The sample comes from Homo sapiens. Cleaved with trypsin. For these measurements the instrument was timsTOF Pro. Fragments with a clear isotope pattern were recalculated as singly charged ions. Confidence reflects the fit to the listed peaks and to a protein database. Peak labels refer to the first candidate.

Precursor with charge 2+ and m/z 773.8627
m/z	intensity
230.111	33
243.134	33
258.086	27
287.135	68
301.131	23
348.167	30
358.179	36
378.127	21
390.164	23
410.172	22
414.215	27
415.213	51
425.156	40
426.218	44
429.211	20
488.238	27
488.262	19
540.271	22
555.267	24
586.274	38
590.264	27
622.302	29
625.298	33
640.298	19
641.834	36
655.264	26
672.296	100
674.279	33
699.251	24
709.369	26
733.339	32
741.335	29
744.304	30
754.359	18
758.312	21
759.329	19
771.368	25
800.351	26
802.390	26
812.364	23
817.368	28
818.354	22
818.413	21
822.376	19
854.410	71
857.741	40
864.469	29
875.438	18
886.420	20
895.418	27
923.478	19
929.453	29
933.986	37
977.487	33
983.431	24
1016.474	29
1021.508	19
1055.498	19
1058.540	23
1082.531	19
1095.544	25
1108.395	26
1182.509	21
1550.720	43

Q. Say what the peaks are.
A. 230.111 y2+ | 287.135 y3+ | 875.438 y9+ | 301.131 b2+ | 414.215 b3+ | 672.296 b5+ | 771.368 b6+ | 929.453 b8+ | 759.329 y8-NH3+ | 655.264 b5-NH3+ | 854.410 b7-H2O+

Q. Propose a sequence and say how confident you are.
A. NWIEEVTGMSIGPN
Posterior probability: 0.99
Alternatives: -

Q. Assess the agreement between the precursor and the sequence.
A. m/z calculated: 773.8639. Resulting error: -1.6 ppm.

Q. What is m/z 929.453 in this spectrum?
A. Ion: b8+. m/z: 929.453. Corresponds to the first 8 residues (NWIEEVTG), charge 1+.

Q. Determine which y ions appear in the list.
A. y2, y3 and y9.